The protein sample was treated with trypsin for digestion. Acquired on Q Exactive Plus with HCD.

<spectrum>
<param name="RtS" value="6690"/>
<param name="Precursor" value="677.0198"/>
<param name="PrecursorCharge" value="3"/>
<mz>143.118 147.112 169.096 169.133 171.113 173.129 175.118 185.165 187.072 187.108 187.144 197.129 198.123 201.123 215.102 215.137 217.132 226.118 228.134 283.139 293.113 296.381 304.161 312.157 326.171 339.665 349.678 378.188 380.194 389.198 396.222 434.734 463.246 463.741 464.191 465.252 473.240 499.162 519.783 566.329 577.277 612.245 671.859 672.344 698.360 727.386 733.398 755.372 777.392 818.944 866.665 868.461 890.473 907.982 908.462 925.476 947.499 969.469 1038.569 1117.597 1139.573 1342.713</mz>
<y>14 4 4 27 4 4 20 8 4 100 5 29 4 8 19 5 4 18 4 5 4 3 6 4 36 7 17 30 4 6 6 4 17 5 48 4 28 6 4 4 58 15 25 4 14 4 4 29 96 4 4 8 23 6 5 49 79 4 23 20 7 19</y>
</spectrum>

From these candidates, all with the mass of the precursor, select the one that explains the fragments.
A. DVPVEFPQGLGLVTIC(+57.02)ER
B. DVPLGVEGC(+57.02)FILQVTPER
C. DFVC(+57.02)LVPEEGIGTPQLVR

DVPVEFPQGLGLVTIC(+57.02)ER, labeled A. Matching the b and y ions to the spectrum gives 17 for A, 5 for B and 1 for C.

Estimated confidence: very high
Explained peaks: int GL-28 143.118 | int VP-28 169.133 | int GL 171.113 | int VT-28 173.129 | y1 175.118 | a2 187.108 | int TI-28 187.144 | int VP 197.129 | int PQ-28 198.123 | int VT 201.123 | b2 215.102 | int TI 215.137 | int PQ 226.118 | int GLG 228.134 | int PQG 283.139 | y2 304.161 | b3 312.157 | int PVE 326.171 | y5^2 339.665 | y6-18^2 380.194 | y6^2 389.198 | int PQGL 396.222 | y3 464.191 | y8-18^2 465.252 | int PVEF 473.240 | int PQGLGL 566.329 | y4 577.277 | y12^2 671.859 | y6 777.392 | y7 890.473 | y16^2 907.982 | y8 947.499 | b9 969.469 | y10 1117.597 | b11 1139.573 | y12 1342.713